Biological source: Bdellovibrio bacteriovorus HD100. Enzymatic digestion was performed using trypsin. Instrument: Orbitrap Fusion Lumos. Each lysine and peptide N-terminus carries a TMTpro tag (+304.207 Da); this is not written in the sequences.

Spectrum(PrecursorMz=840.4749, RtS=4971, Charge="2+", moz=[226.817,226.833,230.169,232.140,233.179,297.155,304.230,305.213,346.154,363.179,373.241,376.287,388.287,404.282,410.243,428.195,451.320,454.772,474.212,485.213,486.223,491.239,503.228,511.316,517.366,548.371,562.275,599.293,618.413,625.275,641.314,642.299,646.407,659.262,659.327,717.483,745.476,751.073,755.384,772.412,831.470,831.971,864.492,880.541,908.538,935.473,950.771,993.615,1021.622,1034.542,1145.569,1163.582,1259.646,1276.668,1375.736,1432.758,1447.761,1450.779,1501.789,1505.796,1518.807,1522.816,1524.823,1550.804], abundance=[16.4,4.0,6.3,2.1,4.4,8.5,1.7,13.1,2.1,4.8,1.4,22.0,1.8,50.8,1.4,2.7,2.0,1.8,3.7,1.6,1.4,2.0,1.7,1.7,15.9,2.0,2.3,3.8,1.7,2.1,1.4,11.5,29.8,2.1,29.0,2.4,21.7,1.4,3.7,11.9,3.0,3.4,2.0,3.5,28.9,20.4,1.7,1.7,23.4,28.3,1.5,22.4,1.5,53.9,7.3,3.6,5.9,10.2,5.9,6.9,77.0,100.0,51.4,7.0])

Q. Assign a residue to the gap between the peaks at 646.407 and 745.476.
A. The peaks are 99.069 apart, matching valine (V) with residue mass 99.068.

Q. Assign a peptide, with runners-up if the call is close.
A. VLEVYLPAQMGR, almost certain

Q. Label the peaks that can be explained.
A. 232.140 = y2, 297.155 = internal PAQ, 305.213 = intact tag, 346.154 = y3-NH3, 363.179 = y3, 376.287 = a1, 404.282 = b1, 428.195 = internal PAQM, 474.212 = y4-NH3, 485.213 = internal PAQMG, 491.239 = y4, 517.366 = b2, 562.275 = y5, 618.413 = a3, 642.299 = y6-NH3, 646.407 = b3, 659.327 = y6, 717.483 = a4, 745.476 = b4, 755.384 = y7-NH3, 772.412 = y7, 831.470 = precursor-H2O++, 831.971 = precursor-H2O++ isotope, 880.541 = a5, 908.538 = b5, 935.473 = y8, 1021.622 = b6, 1034.542 = y9, 1145.569 = y10-H2O, 1163.582 = y10, 1259.646 = y11-NH3, 1276.668 = y11